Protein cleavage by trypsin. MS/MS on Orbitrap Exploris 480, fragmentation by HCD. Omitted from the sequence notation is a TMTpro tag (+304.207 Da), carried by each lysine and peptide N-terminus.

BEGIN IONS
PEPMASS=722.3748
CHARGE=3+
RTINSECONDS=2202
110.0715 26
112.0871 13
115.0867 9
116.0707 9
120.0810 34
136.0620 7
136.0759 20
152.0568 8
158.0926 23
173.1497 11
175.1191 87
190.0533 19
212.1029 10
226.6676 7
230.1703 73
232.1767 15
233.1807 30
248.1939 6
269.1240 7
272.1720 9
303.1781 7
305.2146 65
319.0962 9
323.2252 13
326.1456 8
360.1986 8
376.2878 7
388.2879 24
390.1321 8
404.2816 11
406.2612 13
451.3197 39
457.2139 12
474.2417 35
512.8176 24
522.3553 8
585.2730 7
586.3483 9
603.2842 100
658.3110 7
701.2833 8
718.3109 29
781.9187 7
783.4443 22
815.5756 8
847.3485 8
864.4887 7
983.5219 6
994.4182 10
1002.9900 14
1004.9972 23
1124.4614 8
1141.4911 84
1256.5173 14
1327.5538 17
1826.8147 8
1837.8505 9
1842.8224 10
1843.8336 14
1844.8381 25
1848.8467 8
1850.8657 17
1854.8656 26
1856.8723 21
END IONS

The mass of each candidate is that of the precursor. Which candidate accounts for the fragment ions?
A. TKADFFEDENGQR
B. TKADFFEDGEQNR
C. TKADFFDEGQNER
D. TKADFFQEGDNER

Answer: A
b and y ions matched to peaks: 15 for A, 12 for B, 11 for C and 9 for D.

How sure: firm, 99%
Peaks accounted for: 112.0871 = immonium R-NH3, 120.0810 = immonium F, 158.0926 = y1-NH3, 175.1191 = y1, 303.1781 = y2, 305.2146 = tag ion, 360.1986 = y3, 406.2612 = b1, 457.2139 = y4-NH3, 474.2417 = y4, 512.8176 = b4 2+, 585.2730 = y5-H2O, 586.3483 = b5 2+, 603.2842 = y5, 701.2833 = y6-NH3, 718.3109 = y6, 781.9187 = b8 2+, 847.3485 = y7, 994.4182 = y8, 1124.4614 = y9-NH3, 1141.4911 = y9, 1256.5173 = y10, 1327.5538 = y11